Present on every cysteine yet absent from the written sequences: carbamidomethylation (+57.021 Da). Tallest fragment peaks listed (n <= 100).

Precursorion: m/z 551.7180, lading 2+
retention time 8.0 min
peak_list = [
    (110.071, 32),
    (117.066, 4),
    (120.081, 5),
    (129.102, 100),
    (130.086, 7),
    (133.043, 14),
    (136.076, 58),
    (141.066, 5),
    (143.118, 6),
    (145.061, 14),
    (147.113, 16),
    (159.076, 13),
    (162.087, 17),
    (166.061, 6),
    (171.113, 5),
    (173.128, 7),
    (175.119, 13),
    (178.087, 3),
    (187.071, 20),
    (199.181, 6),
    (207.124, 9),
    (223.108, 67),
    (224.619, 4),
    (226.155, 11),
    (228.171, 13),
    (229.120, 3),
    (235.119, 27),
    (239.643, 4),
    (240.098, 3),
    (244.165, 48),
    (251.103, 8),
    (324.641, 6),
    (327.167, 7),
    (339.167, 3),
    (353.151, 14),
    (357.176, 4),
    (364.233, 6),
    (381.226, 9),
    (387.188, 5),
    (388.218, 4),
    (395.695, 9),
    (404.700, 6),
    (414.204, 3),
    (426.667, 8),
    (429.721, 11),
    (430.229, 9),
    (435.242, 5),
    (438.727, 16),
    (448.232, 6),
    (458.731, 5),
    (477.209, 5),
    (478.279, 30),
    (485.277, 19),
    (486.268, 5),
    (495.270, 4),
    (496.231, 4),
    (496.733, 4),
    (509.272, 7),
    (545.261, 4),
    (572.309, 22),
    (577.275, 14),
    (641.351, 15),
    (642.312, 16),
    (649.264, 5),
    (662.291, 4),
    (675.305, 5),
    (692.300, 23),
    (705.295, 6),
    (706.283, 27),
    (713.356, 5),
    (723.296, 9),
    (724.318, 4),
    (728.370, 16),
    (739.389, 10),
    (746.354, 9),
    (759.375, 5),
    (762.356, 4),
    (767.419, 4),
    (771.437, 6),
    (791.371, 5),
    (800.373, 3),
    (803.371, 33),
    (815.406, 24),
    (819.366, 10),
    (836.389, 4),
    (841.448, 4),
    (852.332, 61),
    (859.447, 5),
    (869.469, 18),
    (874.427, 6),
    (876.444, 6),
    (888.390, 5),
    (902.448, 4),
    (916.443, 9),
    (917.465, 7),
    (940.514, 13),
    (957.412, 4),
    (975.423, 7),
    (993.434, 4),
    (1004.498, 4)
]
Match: SYCDECIR
Probability: 70%
Not ruled out: other (30%)
Neutral mass: 1101.421 Da
Ions assigned: 175.119 [y1], 448.232 [y3], 577.275 [y4], 692.300 [y5], 852.332 [y6], 426.667 [y6^2+], 251.103 [b2], 223.108 [a2], 133.043 [C(cam) immonium], 136.076 [Y immonium]

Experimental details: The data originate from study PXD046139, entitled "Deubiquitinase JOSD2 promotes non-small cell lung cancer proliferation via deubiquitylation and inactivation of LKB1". The material is from Homo sapiens. Experimental condition: material: cell lysate affinity pull-down. Peptides were produced with trypsin as the protease. MS/MS on Q Exactive Plus, fragmentation by HCD.